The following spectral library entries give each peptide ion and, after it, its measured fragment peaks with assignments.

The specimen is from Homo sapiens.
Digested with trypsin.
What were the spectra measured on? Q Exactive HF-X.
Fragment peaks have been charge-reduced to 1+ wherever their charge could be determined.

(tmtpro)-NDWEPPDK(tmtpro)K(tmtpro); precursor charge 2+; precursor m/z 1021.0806
136.076|0.03
138.055|0.09
168.066|0.03
171.077|0.03
174.153|0.02
175.119|0.08
179.170|0.02
204.087|0.03
230.171|0.19
232.177|0.03
233.180|0.06
233.188|0.02
284.124|0.02
300.449|0.06
305.214|0.13 "cleaved tag"
323.225|0.05
338.183|0.07
388.290|0.08
418.299|0.02
419.258|0.07 "b1"
442.817|0.02
451.320|0.18 "y1"
534.285|0.32 "b2"
564.406|0.05
628.378|0.08
636.317|0.02
692.370|0.06 "a3"
714.451|0.02
720.364|0.10 "b3"
723.487|0.03
742.444|0.07 "int PPDK(tmtpro)"
760.453|0.03
821.415|0.04 "a4"
822.417|0.04 "a4 isotope"
849.407|0.43 "b4"
883.624|0.24 "y2"
888.547|0.04
947.460|0.02
957.432|0.10
961.510|0.12
961.578|0.03
963.592|0.04
989.509|0.04
998.649|0.07 "y3"
1013.065|0.02
1032.622|0.29
1037.636|0.25
1095.702|0.12 "y4"
1158.541|0.07 "b7"
1174.745|0.02 "y5-H2O"
1192.757|1.00 "y5"
1244.628|0.06
1303.787|0.05 "y6-H2O"
1322.802|0.02
1507.878|0.04 "y7"
1591.844|0.02
1817.876|0.03
1881.043|0.12
1883.032|0.02
1885.043|0.02
1886.030|0.03
1887.047|0.04
2041.171|0.20
2042.021|0.06
Posterior probability: 0.99

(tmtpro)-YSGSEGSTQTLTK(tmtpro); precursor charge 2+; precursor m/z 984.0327
209.540|0.05
230.170|0.42
232.177|0.12
233.180|0.14
305.214|0.35 "cleaved tag"
388.288|0.09
440.283|0.23 "a1"
451.321|0.55 "y1"
468.279|0.50 "b1"
527.314|0.04 "a2"
552.369|0.56 "y2"
555.311|0.21 "b2"
612.332|0.12 "b3"
665.452|0.29 "y3"
671.370|0.05 "a4"
699.364|0.15 "b4"
766.501|0.29 "y4"
800.412|0.09 "a5"
828.407|0.27 "b5"
833.509|0.04
877.532|0.07 "y5-NH3"
885.430|0.17 "b6"
894.559|0.13 "y5"
944.465|0.05 "a7"
972.461|0.21 "b7"
995.608|0.11 "y6"
1045.515|0.04 "a8"
1055.499|0.08 "b8-H2O"
1073.509|0.15 "b8"
1082.640|0.08 "y7"
1090.537|0.04
1139.660|0.20 "y8"
1173.573|0.05 "a9"
1183.552|0.09 "b9-H2O"
1201.567|0.24 "b9"
1258.603|0.06
1268.704|0.05 "y9"
1284.606|0.12 "b10-H2O"
1302.615|0.23 "b10"
1355.737|0.04 "y10"
1397.684|0.09 "b11-H2O"
1412.756|0.08 "y11"
1415.700|0.14 "b11"
1498.737|0.05 "b12-H2O"
1499.794|0.17 "y12"
1516.744|0.12 "b12"
1662.850|0.05
1734.879|0.05
1737.901|0.04
1770.893|0.04
1773.906|0.05
1787.906|0.18
1791.918|0.13
1793.713|0.08
1794.921|0.07
1805.922|0.67
1806.719|0.12
1809.932|0.79
1811.732|0.22
1923.027|0.04
1931.039|0.04
1949.050|0.13
1949.837|0.05
1967.060|1.00 "precursor"
Posterior probability: 0.99

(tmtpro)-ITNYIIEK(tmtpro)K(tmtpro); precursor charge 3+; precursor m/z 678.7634
110.072|1.00
115.087|0.07
120.081|0.55
136.076|0.33 "imm. Y"
159.092|0.08
171.114|0.09
175.119|0.39
179.170|0.09
209.240|0.19
209.248|0.07
216.098|0.07
230.170|0.70
232.177|0.14
233.180|0.32
279.134|0.22
300.447|0.09
305.214|0.90 "cleaved tag"
323.225|0.93
341.146|0.07
347.225|0.13
361.240|0.16
379.161|0.12 "int TNY"
388.288|0.41
390.304|0.39 "a1"
404.284|0.07
418.299|0.64 "b1"
440.283|0.12
442.274|0.07
451.320|0.89 "y1"
452.283|0.08
519.346|0.10 "b2"
562.354|0.09
620.357|0.24
633.391|0.26 "b3"
646.872|0.20
664.915|0.07
722.489|0.06
723.487|0.07
768.459|0.10 "a4"
776.446|0.10
796.454|0.41 "b4"
808.995|0.08 "y8^2+"
883.624|0.08 "y2"
888.455|0.20
909.538|0.24 "b5"
939.078|0.20
941.547|0.06
970.629|0.07
1012.664|0.07 "y3"
1022.621|0.13 "b6"
1125.749|0.27 "y4"
1130.594|0.11
1135.620|0.09
1151.668|0.13 "b7"
1200.694|0.07
1238.833|0.07 "y5"
1456.854|0.07
1712.007|0.16
1713.002|0.36
1720.029|0.30
1724.036|0.31
1873.143|0.57
1878.156|0.45
2034.282|0.50 "precursor"
Posterior probability: 0.99

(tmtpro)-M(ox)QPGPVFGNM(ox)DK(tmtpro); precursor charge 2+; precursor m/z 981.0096
138.055|0.12
175.119|0.07
230.171|0.43
232.177|0.09
233.180|0.18
276.216|0.24
305.214|0.38 "cleaved tag"
323.208|0.10
348.257|0.09
351.203|0.07 "int PGPV"
360.259|0.18
376.289|0.07
388.252|0.47
388.288|0.16
405.278|0.12
434.239|0.07
451.320|0.82 "y1"
452.250|0.47 "b1"
462.235|0.08
488.316|0.26
498.272|0.06 "int PGPVF"
516.311|0.93 "b2-CH4SO"
552.315|0.18 "a2"
566.348|0.18 "y2"
580.310|0.51 "b2"
649.386|0.19 "y3-CH4SO"
669.338|0.08
670.386|0.22 "b4-CH4SO"
713.385|0.06 "y3"
734.386|0.12 "b4"
763.428|0.10 "y4-CH4SO"
820.450|0.38 "y5-CH4SO"
838.513|0.16
866.506|0.22 "b6-CH4SO"
867.401|0.14
884.449|0.17 "y5"
902.510|0.08 "a6"
930.505|0.10 "b6"
967.519|0.44 "y6-CH4SO"
1013.577|0.18 "b7-CH4SO"
1031.517|0.21 "y6"
1157.576|0.13
1161.590|0.15
1163.644|0.23 "y8-CH4SO"
1184.646|0.09 "b9-CH4SO"
1220.661|0.16 "y9-CH4SO"
1227.648|0.07 "y8"
1300.690|0.07
1317.715|1.00 "y10-CH4SO"
1381.709|0.42 "y10"
1427.765|0.10
1428.751|0.13
1446.703|0.08 "b11-CH4SO"
1654.859|0.10
1658.872|0.15
1671.882|0.54
1676.896|0.75
1735.880|0.25
1740.895|0.38
1815.993|0.13
1825.986|0.07
1833.019|0.91
1878.992|0.09
1897.016|0.47
Posterior probability: 0.99